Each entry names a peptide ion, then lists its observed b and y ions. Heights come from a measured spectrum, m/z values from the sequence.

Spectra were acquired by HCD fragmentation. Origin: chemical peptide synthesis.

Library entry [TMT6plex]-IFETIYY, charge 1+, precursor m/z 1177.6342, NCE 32
343.25=39 b1
345.14=2 y2
490.32=24 b2
619.37=63 b3
720.41=100 b4
833.50=57 b5
996.56=27 b6

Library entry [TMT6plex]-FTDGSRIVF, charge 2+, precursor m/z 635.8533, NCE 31
377.24=17 b1
447.24=50 b6^2
447.74=17 y8^2
503.78=17 b7^2
553.31=50 b8^2
593.31=83 b3
678.39=100 y6
894.47=33 y8

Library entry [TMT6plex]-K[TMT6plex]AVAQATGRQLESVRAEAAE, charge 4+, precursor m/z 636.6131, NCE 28
148.06=40 y1
219.10=20 y2
294.22=40 b1^2
329.74=40 b2^2
379.27=100 b3^2
414.79=40 b4^2
447.95=80 b9^3
478.82=20 b5^2
514.34=40 b6^2
571.35=60 b12^3
593.37=40 b8^2
600.36=80 b13^3
832.42=20 y8
858.44=20 y16^2
893.96=40 y17^2